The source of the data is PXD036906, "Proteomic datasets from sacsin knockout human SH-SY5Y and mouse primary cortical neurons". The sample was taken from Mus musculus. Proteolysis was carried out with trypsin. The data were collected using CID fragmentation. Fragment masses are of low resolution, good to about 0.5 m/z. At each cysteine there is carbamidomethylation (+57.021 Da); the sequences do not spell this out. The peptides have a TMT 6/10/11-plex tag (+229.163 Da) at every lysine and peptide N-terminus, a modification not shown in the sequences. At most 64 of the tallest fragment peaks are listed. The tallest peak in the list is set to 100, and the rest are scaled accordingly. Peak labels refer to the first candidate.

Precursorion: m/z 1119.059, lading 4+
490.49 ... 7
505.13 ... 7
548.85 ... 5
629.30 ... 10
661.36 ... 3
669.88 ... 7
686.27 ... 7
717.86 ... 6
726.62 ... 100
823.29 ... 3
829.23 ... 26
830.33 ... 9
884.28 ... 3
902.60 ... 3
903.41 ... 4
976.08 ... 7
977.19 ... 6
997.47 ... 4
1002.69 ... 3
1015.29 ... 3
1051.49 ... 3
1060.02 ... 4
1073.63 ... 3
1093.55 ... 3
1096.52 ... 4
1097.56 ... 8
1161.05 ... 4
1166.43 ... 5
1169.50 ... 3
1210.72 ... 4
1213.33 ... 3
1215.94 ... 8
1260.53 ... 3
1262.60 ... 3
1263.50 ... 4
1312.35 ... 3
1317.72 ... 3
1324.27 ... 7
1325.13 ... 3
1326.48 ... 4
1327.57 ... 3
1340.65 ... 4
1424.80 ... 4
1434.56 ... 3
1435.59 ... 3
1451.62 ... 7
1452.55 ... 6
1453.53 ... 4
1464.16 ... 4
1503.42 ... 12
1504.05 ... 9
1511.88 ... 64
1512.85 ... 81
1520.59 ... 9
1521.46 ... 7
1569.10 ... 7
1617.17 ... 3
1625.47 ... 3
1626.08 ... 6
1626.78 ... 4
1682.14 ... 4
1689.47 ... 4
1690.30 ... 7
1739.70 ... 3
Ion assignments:
y4: 505.13
y7 +PNI: 829.23
y12: 1434.56
y19++: 1169.50
y21++ +SV: 1262.60
y22++ +Q: 1326.48
y26++: 1511.88
b4: 629.30
b5 +G: 686.27
b7 +PT: 884.28
b8 +L: 997.47
b9 +V: 1096.52
b12 +QNL: 1451.62
b12++: 726.62
b26++: 1520.59
y26-NH3++: 1503.42
y7 M+1: 830.33
b12 M+1: 1452.55
Interpretation: ANTLGPTLVQNLPSSVQSVCESWNNINTNEFPNIGSWR
Posterior probability: 90%
Modifications: only the fixed ones; Formula: C192[13C]4H303N54[15N]O63S; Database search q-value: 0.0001; Residues the ladder does not order: A1-L4, P6-T7, Q10-L12, P13-V16, S18-V19, C20-I26, N27-F31, P32-I34, G35-R38